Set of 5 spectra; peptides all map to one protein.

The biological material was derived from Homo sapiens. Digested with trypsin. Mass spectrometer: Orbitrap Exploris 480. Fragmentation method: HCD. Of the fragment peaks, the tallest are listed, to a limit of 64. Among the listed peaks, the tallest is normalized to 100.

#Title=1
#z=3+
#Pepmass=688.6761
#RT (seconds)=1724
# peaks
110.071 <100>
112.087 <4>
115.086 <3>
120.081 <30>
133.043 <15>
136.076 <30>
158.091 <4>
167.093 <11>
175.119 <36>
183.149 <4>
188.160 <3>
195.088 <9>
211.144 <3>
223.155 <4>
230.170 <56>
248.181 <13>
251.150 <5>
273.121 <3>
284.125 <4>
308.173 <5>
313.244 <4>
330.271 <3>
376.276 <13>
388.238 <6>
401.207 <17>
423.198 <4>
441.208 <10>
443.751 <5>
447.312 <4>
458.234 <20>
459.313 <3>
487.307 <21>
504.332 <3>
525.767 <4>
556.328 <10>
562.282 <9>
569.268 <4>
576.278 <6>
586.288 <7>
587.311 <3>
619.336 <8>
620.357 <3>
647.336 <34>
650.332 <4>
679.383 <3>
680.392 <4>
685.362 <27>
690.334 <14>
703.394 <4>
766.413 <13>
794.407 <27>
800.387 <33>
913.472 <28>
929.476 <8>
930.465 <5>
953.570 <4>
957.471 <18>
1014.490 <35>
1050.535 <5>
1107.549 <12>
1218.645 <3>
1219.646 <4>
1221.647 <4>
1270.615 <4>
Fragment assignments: 175.119 [y(1)], 458.234 [y(4)], 586.288 [y(5)], 685.362 [y(6)], 800.387 [y(7)], 913.472 [y(8)], 1050.535 [y(9)], 525.767 [y(9)++], 1107.549 [y(10)], 1270.615 [y(11)], 388.238 [b(2)], 487.307 [b(3)], 647.336 [b(4)], 794.407 [b(5)], 957.471 [b(6)], 1014.490 [b(7)], 576.278 [b(8)++], 690.334 [b(10)++], 158.091 [y(1)-NH3], 273.121 [y(2)-NH3], 441.208 [y(4)-NH3], 569.268 [y(5)-NH3], 459.313 [a(3)], 766.413 [a(5)], 929.476 [a(6)], 167.093 [int. GH-CO], 195.088 [int. GH], 223.155 [int. HL-CO], 251.150 [int. HL], 284.125 [int. PAD], 308.173 [int. GHL], 423.198 [int. GHLD], 110.071 [imm(H)], 112.087 [imm(R-NH3)], 120.081 [imm(F)], 133.043 [imm(C(cam))], 136.076 [imm(Y)], 230.170 [cleaved tag]
Proposed peptide: [TMT6plex]-GTVC[Carbamidomethyl]FYGHLDVQPADR (prob. 99%)

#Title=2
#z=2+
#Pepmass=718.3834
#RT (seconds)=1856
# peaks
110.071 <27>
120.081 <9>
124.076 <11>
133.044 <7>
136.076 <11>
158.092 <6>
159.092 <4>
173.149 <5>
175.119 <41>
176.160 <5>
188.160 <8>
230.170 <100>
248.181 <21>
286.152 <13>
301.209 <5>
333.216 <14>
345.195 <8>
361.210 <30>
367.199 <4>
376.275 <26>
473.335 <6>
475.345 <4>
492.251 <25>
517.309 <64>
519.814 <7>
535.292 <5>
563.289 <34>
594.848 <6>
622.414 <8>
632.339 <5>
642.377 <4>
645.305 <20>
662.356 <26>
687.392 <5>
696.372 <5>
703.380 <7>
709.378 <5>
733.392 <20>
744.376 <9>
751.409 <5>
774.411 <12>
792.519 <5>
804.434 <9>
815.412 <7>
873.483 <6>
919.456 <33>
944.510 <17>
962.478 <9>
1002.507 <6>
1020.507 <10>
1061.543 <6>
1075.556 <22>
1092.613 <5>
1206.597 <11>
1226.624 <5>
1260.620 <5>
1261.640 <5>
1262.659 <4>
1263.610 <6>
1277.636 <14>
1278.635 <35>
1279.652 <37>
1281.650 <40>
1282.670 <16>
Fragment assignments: 175.119 [y(1)], 517.309 [y(4)], 632.339 [y(5)], 703.380 [y(6)], 774.411 [y(7)], 873.483 [y(8)], 944.510 [y(9)], 1075.556 [y(10)], 361.210 [b(1)], 492.251 [b(2)], 563.289 [b(3)], 662.356 [b(4)], 733.392 [b(5)], 804.434 [b(6)], 919.456 [b(7)], 1020.507 [b(8)], 1261.640 [b(10)], 158.092 [y(1)-NH3], 286.152 [y(2)-NH3], 1002.507 [b(8)-H2O], 333.216 [a(1)], 535.292 [a(3)], 709.378 [precursor-H2O++], 230.170 [cleaved tag]
Proposed peptide: [TMT6plex]-MMAVAADTLQR (prob. 99%)

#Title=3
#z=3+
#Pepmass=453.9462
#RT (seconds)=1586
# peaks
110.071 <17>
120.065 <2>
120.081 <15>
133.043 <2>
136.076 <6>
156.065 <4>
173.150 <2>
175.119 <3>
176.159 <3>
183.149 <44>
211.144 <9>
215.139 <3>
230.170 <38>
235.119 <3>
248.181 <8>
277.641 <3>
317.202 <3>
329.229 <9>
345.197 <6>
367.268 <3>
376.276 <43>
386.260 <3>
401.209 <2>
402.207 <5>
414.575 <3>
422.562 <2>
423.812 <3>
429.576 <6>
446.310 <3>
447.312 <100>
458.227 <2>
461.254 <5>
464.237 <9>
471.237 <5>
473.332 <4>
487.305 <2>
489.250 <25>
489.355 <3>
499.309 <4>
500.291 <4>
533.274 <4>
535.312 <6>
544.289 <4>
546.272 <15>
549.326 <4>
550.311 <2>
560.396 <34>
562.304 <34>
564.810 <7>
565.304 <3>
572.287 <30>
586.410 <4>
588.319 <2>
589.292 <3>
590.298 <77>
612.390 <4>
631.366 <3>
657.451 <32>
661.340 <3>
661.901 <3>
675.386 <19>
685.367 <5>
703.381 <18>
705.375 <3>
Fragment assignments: 376.276 [y(1)], 447.312 [y(2)], 560.396 [y(3)], 657.451 [y(4)], 329.229 [y(4)++], 345.197 [b(1)], 489.250 [b(3)], 590.298 [b(4)], 703.381 [b(5)], 471.237 [b(3)-H2O], 572.287 [b(4)-H2O], 685.367 [b(5)-H2O], 317.202 [a(1)], 461.254 [a(3)], 562.304 [a(4)], 675.386 [a(5)], 183.149 [int. IP-CO], 211.144 [int. IP], 215.139 [int. TI], 230.170 [cleaved tag]
Proposed peptide: [TMT6plex]-DGSTIPIAK[TMT6plex] (prob. 99%)

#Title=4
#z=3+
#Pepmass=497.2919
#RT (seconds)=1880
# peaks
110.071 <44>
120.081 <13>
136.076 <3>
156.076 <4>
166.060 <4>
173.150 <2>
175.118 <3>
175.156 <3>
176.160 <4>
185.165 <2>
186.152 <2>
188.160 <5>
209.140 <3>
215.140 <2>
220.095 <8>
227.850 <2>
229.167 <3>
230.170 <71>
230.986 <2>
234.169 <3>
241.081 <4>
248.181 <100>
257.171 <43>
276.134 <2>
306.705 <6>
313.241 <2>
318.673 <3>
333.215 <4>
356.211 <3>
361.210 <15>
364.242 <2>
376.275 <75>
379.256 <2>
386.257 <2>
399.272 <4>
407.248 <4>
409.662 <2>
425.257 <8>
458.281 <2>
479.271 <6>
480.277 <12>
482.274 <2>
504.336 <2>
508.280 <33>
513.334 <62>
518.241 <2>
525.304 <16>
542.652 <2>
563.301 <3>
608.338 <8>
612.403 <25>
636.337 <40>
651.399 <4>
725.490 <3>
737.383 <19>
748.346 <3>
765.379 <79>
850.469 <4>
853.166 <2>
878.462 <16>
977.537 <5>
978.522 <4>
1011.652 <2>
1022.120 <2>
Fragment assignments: 376.275 [y(1)], 513.334 [y(2)], 257.171 [y(2)++], 612.403 [y(3)], 306.705 [y(3)++], 725.490 [y(4)], 361.210 [b(1)], 508.280 [b(2)], 636.337 [b(3)], 765.379 [b(4)], 878.462 [b(5)], 977.537 [b(6)], 333.215 [a(1)], 608.338 [a(3)], 737.383 [a(4)], 850.469 [a(5)], 276.134 [int. FQ], 110.071 [imm(H)], 120.081 [imm(F)], 230.170 [cleaved tag]
Proposed peptide: [TMT6plex]-MFQEIVHK[TMT6plex] (prob. 99%)

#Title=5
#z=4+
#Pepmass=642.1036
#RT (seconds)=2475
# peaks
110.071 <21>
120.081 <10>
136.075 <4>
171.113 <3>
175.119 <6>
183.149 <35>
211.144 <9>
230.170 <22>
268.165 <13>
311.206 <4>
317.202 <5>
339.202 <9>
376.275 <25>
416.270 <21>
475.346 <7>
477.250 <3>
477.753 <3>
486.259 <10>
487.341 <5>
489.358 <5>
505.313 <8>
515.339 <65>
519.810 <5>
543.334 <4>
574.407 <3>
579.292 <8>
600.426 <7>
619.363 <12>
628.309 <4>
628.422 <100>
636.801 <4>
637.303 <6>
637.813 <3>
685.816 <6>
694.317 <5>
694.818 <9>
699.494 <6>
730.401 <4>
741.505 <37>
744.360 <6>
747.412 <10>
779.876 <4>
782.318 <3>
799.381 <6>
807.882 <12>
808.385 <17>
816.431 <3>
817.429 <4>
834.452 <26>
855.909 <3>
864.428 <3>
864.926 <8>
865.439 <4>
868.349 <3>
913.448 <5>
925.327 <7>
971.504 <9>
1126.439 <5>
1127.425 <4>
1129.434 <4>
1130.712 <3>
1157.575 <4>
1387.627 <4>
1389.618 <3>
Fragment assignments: 376.275 [y(1)], 505.313 [y(2)], 619.363 [y(3)], 747.412 [y(4)], 834.452 [y(5)], 971.504 [y(6)], 486.259 [y(6)++], 1157.575 [y(8)], 579.292 [y(8)++], 636.801 [y(9)++], 1387.627 [y(10)], 694.317 [y(10)++], 807.882 [y(13)++], 864.428 [y(14)++], 317.202 [b(1)], 416.270 [b(2)], 515.339 [b(3)], 628.422 [b(4)], 741.505 [b(5)], 817.429 [y(5)-NH3], 477.250 [y(6)-H2O++], 855.909 [y(14)-NH3++], 487.341 [a(3)], 600.426 [a(4)], 171.113 [int. LG], 183.149 [int. IP-CO], 211.144 [int. IP], 268.165 [int. PLG], 339.202 [int. PLGA], 110.071 [imm(H)], 230.170 [cleaved tag], 477.753 [y(6)-H2O++ 13C], 637.303 [y(9)++ 13C], 808.385 [y(13)++ 13C]
Proposed peptide: [TMT6plex]-SVVLIPLGAVDDGEHSQNEK[TMT6plex] (prob. 99%)

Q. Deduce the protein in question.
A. Beta-Ala-His dipeptidase (CNDP1, Q96KN2).

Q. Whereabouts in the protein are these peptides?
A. MMAVAADTLQR (77-87), GTVCFYGHLDVQPADR (125-140), DGSTIPIAK (447-455), MFQEIVHK (456-463), SVVLIPLGAVDDGEHSQNEK (464-483).

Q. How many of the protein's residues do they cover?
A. 13% of the protein: 64 of 507 residues.